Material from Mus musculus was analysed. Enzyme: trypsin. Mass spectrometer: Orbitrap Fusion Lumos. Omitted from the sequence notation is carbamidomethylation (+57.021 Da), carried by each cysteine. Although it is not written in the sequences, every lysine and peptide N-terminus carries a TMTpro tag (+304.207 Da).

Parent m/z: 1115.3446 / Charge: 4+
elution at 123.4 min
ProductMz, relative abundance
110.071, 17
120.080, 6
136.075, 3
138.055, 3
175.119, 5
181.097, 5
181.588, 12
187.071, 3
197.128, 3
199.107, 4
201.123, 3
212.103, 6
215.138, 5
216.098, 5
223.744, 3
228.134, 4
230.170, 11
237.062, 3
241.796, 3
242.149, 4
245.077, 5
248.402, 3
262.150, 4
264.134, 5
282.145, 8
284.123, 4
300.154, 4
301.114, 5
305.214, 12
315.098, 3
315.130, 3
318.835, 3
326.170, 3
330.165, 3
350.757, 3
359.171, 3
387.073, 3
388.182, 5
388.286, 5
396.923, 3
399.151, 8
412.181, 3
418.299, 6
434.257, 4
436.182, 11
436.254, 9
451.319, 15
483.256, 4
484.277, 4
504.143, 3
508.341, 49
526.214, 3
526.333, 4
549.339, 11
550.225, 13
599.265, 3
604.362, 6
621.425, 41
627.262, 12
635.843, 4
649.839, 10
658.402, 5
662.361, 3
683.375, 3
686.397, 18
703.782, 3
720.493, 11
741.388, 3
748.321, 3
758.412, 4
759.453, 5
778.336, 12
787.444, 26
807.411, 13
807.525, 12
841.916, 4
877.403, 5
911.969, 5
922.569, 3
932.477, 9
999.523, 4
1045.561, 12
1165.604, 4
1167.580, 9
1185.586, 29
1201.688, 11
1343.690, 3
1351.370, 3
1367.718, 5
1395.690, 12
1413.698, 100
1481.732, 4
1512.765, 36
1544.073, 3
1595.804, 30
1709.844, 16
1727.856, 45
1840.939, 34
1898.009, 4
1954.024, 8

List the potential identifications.
* MIHTPDADLDVTNILQADEPTTLATNTLDLNSVLGK | 0.99

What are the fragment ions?
m/z 451.319: y1
m/z 508.341: y2
m/z 621.425: y3
m/z 720.493: y4
m/z 807.525: y5
m/z 436.254: b1
m/z 549.339: b2
m/z 686.397: b3
m/z 787.444: b4
m/z 999.523: b6
m/z 1185.586: b8
m/z 649.839: b9++
m/z 1413.698: b10
m/z 1512.765: b11
m/z 807.411: b12++
m/z 1727.856: b13
m/z 1840.939: b14
m/z 1954.024: b15
m/z 1167.580: b8-H2O
m/z 1395.690: b10-H2O
m/z 1595.804: b12-H2O
m/z 1709.844: b13-H2O
m/z 911.969: b14-H2O++
m/z 658.402: a3
m/z 759.453: a4
m/z 181.097: int(TP-H2O)
m/z 187.071: int(DA)
m/z 197.128: int(TL-H2O)
m/z 199.107: int(TP)
m/z 201.123: int(VT)
m/z 215.138: int(TL)
m/z 216.098: int(TN)
m/z 228.134: int(NI)
m/z 242.149: int(LQ)
m/z 245.077: int(DE)
m/z 284.123: int(PDA)
m/z 300.154: int(ADL)
m/z 315.130: int(QAD)
m/z 330.165: int(TLD)
m/z 388.182: int(ATNT)
m/z 399.151: int(PDAD)
m/z 484.277: int(PTTLA)
m/z 627.262: int(PDADLD)
m/z 110.071: Imm-H
m/z 305.214: intact tag

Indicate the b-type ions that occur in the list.
b1, b2, b3, b4, b6, b8, b9, b10, b11, b12, b13, b14 and b15.

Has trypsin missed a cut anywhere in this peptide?
Missed cleavages: none.

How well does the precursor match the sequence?
Expected m/z 1115.3447; deviation -0.1 ppm.